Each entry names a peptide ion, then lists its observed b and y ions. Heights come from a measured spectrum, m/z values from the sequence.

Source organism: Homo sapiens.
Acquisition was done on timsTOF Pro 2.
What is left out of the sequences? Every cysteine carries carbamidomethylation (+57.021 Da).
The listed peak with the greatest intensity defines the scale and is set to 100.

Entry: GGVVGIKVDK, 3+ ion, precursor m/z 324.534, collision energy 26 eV
262.140	38	y(2)
301.697	77	y(5)^2
313.187	55	b(4)
361.208	100	y(3)
379.742	52	y(7)^2
457.787	45	y(9)^2
489.303	50	y(4)
602.387	30	y(5)
659.409	78	y(6)
758.477	44	y(7)

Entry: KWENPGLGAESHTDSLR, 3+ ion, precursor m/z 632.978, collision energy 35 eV
364.688	71	y(6)^2
375.235	28	y(3)
408.204	100	y(7)^2
444.224	34	b(3)
490.262	55	y(4)
536.755	52	y(10)^2
541.767	21	b(10)^2
558.267	63	b(4)
585.283	84	b(11)^2
591.310	83	y(5)
593.297	51	y(11)^2
621.807	59	y(12)^2
653.812	37	b(12)^2
670.334	58	y(13)^2
712.341	34	b(6)
727.355	10	y(14)^2
728.369	77	y(6)
791.876	93	y(15)^2
815.401	43	y(7)
825.425	23	b(7)
884.916	53	y(16)^2
944.443	36	y(8)
953.484	12	b(9)
1015.480	27	y(9)
1072.502	31	y(10)
1082.526	37	b(10)
1169.559	16	b(11)
1185.586	10	y(11)
1242.607	45	y(12)
1339.660	35	y(13)

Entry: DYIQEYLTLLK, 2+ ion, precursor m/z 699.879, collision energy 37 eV
474.329	100	y(4)
587.413	20	y(5)
750.476	63	y(6)
879.519	42	y(7)
1007.577	40	y(8)

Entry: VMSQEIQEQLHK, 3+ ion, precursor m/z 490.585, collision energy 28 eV
284.172	65	y(2)
391.711	44	y(6)^2
397.256	65	y(3)
446.207	43	b(4)
448.253	81	y(7)^2
512.775	75	y(8)^2
525.314	97	y(4)
575.249	50	b(5)
576.804	84	y(9)^2
620.320	93	y(10)^2
654.357	81	y(5)
685.840	100	y(11)^2
688.333	76	b(6)
782.416	61	y(6)
895.500	77	y(7)
945.435	35	b(8)
1024.542	73	y(8)
1239.633	61	y(10)

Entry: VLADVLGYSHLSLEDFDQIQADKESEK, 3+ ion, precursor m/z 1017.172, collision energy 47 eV
213.160	45	b(2)
363.187	77	y(3)
399.224	43	b(4)
498.292	33	b(5)
524.269	61	y(9)^2
528.280	54	b(10)^2
588.299	53	y(10)^2
611.376	81	b(6)
620.325	67	y(5)
668.398	46	b(7)
719.346	66	y(12)^2
749.401	47	b(14)^2
776.860	53	y(13)^2
806.389	55	y(7)
831.461	65	b(8)
841.381	41	y(14)^2
880.449	63	b(16)^2
897.923	63	y(15)^2
934.448	61	y(8)
937.962	82	b(17)^2
997.981	82	y(17)^2
1001.991	72	b(18)^2
1047.532	39	y(9)
1058.533	73	b(19)^2
1066.511	41	y(18)^2
1110.027	49	y(19)^2
1158.081	49	b(21)^2
1168.636	30	b(11)
1175.590	41	y(10)
1191.558	73	y(20)^2
1215.595	24	b(22)^2
1220.069	100	y(21)^2
1255.668	35	b(12)
1276.611	60	y(22)^2
1279.642	31	b(23)^2
1290.617	33	y(11)
1326.145	49	y(23)^2
1419.177	24	y(25)^2

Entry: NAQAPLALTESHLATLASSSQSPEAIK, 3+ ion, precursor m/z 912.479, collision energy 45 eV
260.197	56	y(2)
314.146	25	b(3)
385.183	100	b(4)
517.262	65	y(10)^2
557.329	44	y(5)
617.315	69	b(12)^2
644.361	50	y(6)
666.357	39	b(7)
673.857	71	b(13)^2
695.365	16	y(14)^2
772.420	57	y(7)
816.441	91	b(16)^2
820.436	61	y(16)^2
859.452	69	y(8)
928.473	40	y(18)^2
946.484	70	y(9)
978.997	66	y(19)^2
1033.516	27	y(10)
1035.539	58	y(20)^2
1046.537	61	b(21)^2
1071.058	58	y(21)^2
1090.053	70	b(22)^2
1104.553	61	y(11)
1127.600	69	y(22)^2
1138.579	65	b(23)^2
1176.126	41	y(23)^2
1203.101	76	b(24)^2
1211.645	79	y(24)^2
1217.637	36	y(12)
1275.674	48	y(25)^2
1318.685	90	y(13)
1389.722	42	y(14)
1502.806	23	y(15)

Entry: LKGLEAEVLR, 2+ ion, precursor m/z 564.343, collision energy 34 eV
516.314	61	y(4)
541.334	72	b(5)
587.351	82	y(5)
716.394	82	y(6)
829.478	89	y(7)
840.483	80	b(8)
886.499	100	y(8)
1014.594	53	y(9)

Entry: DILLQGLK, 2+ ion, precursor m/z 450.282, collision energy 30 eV
229.118	22	b(2)
260.197	22	y(2)
317.218	23	y(3)
342.202	22	b(3)
445.277	17	y(4)
558.361	70	y(5)
640.366	18	b(6)
671.445	100	y(6)
784.529	10	y(7)

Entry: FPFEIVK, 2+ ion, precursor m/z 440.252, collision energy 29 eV
245.128	28	b(2)
359.265	18	y(3)
392.197	15	b(3)
488.308	29	y(4)
521.239	20	b(4)
634.324	14	b(5)
635.376	17	y(5)
732.429	100	y(6)

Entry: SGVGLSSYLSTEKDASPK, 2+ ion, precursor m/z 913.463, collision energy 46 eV
244.166	90	y(2)
331.198	89	y(3)
645.357	100	y(6)
962.479	80	y(9)
1075.563	20	y(10)
1238.626	56	y(11)
1582.796	11	y(15)

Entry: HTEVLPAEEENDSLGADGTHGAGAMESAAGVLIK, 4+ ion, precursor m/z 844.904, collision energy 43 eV
439.224	18	b(8)^2
467.225	6	b(4)
472.349	24	y(4)
503.746	31	b(9)^2
568.267	55	b(10)^2
580.309	100	b(5)
600.408	20	y(6)
671.445	4	y(7)
682.802	28	b(12)^2
706.372	25	y(15)^2
726.318	22	b(13)^2
748.399	18	b(7)
758.477	29	y(8)
782.860	19	b(14)^2
811.371	37	b(15)^2
842.920	29	y(18)^2
846.889	34	b(16)^2
877.441	19	b(8)
878.438	34	y(19)^2
887.520	7	y(9)
906.949	19	y(20)^2
963.491	20	y(21)^2
1006.484	16	b(9)
1007.007	28	y(22)^2
1018.560	11	y(10)
1064.521	44	y(23)^2
1121.542	22	y(24)^2
1135.527	48	b(10)
1180.025	15	b(24)^2
1186.063	24	y(25)^2
1250.585	20	y(26)^2
1274.677	15	y(14)
1315.106	16	y(27)^2
1411.736	17	y(15)
1451.629	11	b(13)
1692.771	2	b(16)

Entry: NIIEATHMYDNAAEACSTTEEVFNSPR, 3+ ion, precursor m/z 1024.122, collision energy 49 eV
228.134	84	b(2)
341.218	43	b(3)
359.204	72	y(3)
360.195	49	y(6)^2
470.261	39	b(4)
473.247	14	y(4)
541.298	42	b(5)
590.286	71	y(10)^2
594.771	64	b(10)^2
620.315	100	y(5)
633.802	73	y(11)^2
651.793	65	b(11)^2
687.311	60	b(12)^2
713.817	53	y(12)^2
719.383	52	y(6)
722.830	72	b(13)^2
779.405	33	b(7)
787.351	54	b(14)^2
822.870	42	b(15)^2
848.426	57	y(7)
910.445	50	b(8)
941.915	80	y(17)^2
977.469	45	y(8)
996.925	53	b(18)^2
1073.508	52	b(9)
1078.516	66	y(9)
1080.961	49	y(19)^2
1179.564	15	y(10)
1188.535	30	b(10)
1265.534	35	y(22)^2
1266.596	26	y(11)
1302.578	13	b(11)
1365.574	38	y(24)^2
1373.615	14	b(12)
1422.116	58	y(25)^2
1426.627	17	y(12)
1444.653	26	b(13)
1478.658	6	y(26)^2
1573.695	55	b(14)
1626.706	21	y(14)
1644.732	37	b(15)

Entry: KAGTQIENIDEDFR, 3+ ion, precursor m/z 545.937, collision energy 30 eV
300.179	29	b(6)^2
322.187	39	y(2)
364.701	37	b(7)^2
437.214	20	y(3)
486.267	20	b(5)
566.257	21	y(4)
599.351	19	b(6)
600.299	20	b(11)^2
639.802	18	y(10)^2
681.284	100	y(5)
728.394	36	b(7)
754.355	16	y(13)^2
794.368	15	y(6)
842.437	23	b(8)
908.411	25	y(7)
955.521	15	b(9)
1037.453	11	y(8)

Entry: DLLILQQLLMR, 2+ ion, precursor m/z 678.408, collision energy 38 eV
229.118	28	b(2)
306.159	18	y(2)
342.202	80	b(3)
419.243	14	y(3)
455.286	46	b(4)
532.328	26	y(4)
568.370	39	b(5)
660.386	36	y(5)
696.429	18	b(6)
788.445	100	y(6)
901.529	94	y(7)
937.572	23	b(8)
1014.613	61	y(8)
1050.656	29	b(9)
1127.697	22	y(9)